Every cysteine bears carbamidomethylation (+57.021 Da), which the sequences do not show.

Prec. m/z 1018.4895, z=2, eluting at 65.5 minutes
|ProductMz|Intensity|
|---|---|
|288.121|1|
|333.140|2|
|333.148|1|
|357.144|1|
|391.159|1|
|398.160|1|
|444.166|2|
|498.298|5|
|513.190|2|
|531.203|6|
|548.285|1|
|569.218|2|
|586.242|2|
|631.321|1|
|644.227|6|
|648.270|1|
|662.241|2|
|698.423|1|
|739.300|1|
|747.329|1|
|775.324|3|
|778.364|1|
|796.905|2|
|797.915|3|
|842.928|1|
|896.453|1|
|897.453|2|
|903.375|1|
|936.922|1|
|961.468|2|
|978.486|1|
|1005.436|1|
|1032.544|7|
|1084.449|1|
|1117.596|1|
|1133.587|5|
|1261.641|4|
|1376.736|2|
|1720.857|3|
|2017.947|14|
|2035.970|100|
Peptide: DEAQSMIQTGYNTVLTHK (near certain)
Mods: none | Formula: C86H138N24O31S | Backbone bonds with an ion: 10 of 17 | Observed mass: 2034.964 Da | Stretches of unproven order: D1-E2, G10-N12, T13-V14, L15-K18
Assigned peaks: 498.30 = y4 | 698.42 = y6 | 1032.54 = y9 | 1133.59 = y10 | 1261.64 = y11 | 631.32 = y11²⁺ | 796.91 = y14²⁺ | 1720.86 = y15 | 896.45 = y16²⁺ | 444.17 = b4 | 531.20 = b5 | 662.24 = b6 | 775.32 = b7 | 903.38 = b8 | 513.19 = b5-H2O | 644.23 = b6-H2O | 936.92 = b17-NH3²⁺ | 288.12 = a3 | 747.33 = a7 | 2035.97 = precursor

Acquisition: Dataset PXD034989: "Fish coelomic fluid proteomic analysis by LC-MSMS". Digestion protease: trypsin. MS instrument: timsTOF Pro.